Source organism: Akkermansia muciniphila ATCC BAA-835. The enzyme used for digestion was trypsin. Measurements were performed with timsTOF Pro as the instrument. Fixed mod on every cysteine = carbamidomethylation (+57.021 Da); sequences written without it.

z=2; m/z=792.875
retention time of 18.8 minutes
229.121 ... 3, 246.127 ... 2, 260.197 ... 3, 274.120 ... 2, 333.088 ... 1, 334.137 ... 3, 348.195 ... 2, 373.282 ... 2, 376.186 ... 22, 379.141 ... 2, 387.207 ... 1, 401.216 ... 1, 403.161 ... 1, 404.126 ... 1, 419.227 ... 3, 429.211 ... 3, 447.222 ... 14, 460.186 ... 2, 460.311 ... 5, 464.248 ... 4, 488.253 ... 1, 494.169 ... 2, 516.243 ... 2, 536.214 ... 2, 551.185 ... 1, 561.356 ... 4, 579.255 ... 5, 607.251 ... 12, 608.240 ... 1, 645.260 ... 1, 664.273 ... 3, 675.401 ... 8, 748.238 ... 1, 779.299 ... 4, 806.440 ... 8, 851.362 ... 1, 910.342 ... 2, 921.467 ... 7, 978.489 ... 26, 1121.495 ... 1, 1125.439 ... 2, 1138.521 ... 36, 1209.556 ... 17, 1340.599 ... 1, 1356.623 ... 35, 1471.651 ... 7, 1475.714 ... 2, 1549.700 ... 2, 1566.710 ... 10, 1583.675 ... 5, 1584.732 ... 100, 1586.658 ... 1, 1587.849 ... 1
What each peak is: 260.197 [y2 +IK], 373.282 [y3 +I], 460.311 [y4 +S], 561.356 [y5 +T], 675.401 [y6 +N], 806.440 [y7 +M], 921.467 [y8 +D], 978.489 [y9 +G], 1138.521 [y10 +C], 1209.556 [y11 +A], 1356.623 [y12 +F], 1471.651 [y13 +D], 229.121 [b2 +LD], 376.186 [b3 +F], 447.222 [b4 +A], 607.251 [b5 +C], 664.273 [b6 +G], 779.299 [b7 +D], 910.342 [b8 +M], 1125.439 [b10 +NT], 1121.495 [y10-NH3], 429.211 [b4-H2O], 419.227 [a4], 579.255 [a5], 1584.732 [precursor], 333.088 [int. CGD], 334.137 [int. DFA], 379.141 [int. FAC], 494.169 [int. DFAC]
Peptide call: LDFACGDMNTSIIK
Estimated confidence: near certain, 99%
PTMs: only the fixed ones | Calculated mass: 1583.7324 Da | Explained intensity: 87% | Backbone bonds with an ion: 12 of 13 | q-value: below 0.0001 | From protein: Glycosyl hydrolase family 109 protein 1 (Amuc_0017, B2UL75) | Protein positions: 315-328 | Neutral mass: 1583.735 Da | Order taken from the database: I13-K14